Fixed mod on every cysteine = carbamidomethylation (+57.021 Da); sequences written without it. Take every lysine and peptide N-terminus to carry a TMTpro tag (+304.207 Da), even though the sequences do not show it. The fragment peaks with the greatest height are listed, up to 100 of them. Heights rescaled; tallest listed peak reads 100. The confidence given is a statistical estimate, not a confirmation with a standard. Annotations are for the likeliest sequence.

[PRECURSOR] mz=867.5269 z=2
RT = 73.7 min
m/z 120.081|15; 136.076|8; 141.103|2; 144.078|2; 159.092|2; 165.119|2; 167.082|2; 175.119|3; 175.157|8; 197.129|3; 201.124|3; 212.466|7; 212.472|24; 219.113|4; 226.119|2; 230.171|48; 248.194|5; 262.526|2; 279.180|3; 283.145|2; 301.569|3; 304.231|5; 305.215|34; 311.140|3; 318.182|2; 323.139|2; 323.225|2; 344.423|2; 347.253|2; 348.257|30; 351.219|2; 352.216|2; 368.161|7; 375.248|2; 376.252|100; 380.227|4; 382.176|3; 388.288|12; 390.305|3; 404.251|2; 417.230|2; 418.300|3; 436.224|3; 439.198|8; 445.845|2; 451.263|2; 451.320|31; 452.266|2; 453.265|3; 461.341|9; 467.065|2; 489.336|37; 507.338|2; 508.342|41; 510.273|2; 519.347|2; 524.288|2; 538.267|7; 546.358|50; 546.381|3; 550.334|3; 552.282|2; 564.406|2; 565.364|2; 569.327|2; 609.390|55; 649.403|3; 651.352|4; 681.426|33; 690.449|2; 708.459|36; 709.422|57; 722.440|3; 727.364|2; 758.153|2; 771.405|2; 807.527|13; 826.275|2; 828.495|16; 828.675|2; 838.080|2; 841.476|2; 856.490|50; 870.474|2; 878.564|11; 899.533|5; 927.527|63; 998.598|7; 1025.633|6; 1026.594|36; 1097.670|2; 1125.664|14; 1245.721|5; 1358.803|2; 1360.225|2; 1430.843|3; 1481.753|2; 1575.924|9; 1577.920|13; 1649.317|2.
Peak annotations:
| m/z | ion |
|---|---|
| 120.081 | immonium F |
| 136.076 | immonium Y |
| 201.124 | internal VT |
| 219.113 | internal FA |
| 283.145 | internal YF-CO |
| 305.215 | whole tag |
| 311.140 | internal YF |
| 318.182 | internal FAV |
| 348.257 | a1 |
| 368.161 | internal GYF |
| 376.252 | b1 |
| 382.176 | internal YFA |
| 439.198 | internal GYFA |
| 451.320 | y1 |
| 461.341 | a2 |
| 489.336 | b2 |
| 508.342 | y2 |
| 546.358 | b3 |
| 609.390 | y3 |
| 681.426 | a4 |
| 690.449 | y4-H2O |
| 708.459 | y4 |
| 709.422 | b4 |
| 807.527 | y5 |
| 828.495 | a5 |
| 856.490 | b5 |
| 878.564 | y6 |
| 899.533 | a6 |
| 927.527 | b6 |
| 998.598 | a7 |
| 1025.633 | y7 |
| 1026.594 | b7 |
| 1097.670 | a8 |
| 1125.664 | b8 |
| 1245.721 | y9 |
| 1358.803 | y10 |
Best candidate: ALGYFAVVTGK (prob. 99%)
Modified residues: only the fixed ones
Formula: C70[13C]14H134N14[15N]4O20
Mass error: +1.1 ppm
Protein: Dynamin-like GTPase OPA1, mitochondrial (Opa1, Q2TA68)
Organism: Rattus norvegicus
Order taken from the database: none

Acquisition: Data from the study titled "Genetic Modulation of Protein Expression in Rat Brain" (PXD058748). The sample was obtained from Rattus norvegicus. Protease for the digest: trypsin. For these measurements the instrument was Orbitrap Fusion and fragmentation was done by HCD.